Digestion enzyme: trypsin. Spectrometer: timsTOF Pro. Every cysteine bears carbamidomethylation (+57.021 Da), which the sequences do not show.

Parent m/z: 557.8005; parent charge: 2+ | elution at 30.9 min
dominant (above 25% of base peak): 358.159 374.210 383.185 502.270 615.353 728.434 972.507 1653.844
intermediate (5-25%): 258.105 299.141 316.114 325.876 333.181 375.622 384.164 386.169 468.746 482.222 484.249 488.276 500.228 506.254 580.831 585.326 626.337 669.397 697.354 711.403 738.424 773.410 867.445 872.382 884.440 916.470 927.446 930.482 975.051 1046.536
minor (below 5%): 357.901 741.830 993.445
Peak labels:
258.105  b3+
358.159  int(DEL)
374.210  y3+
482.222  b5-H2O+
500.228  b5+
502.270  y4+
615.353  y5+
711.403  y6-NH3+
728.434  y6+
972.507  y8+
Likeliest peptide: AADELLQQAR, very strong
Elemental formula: C46H79N15O17; Calculated monoisotopic mass: 1113.5778 Da; Precursor mass error: +7.7 ppm; Backbone bonds with an ion: 6 of 9; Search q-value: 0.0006; Neutral mass: 1113.586 Da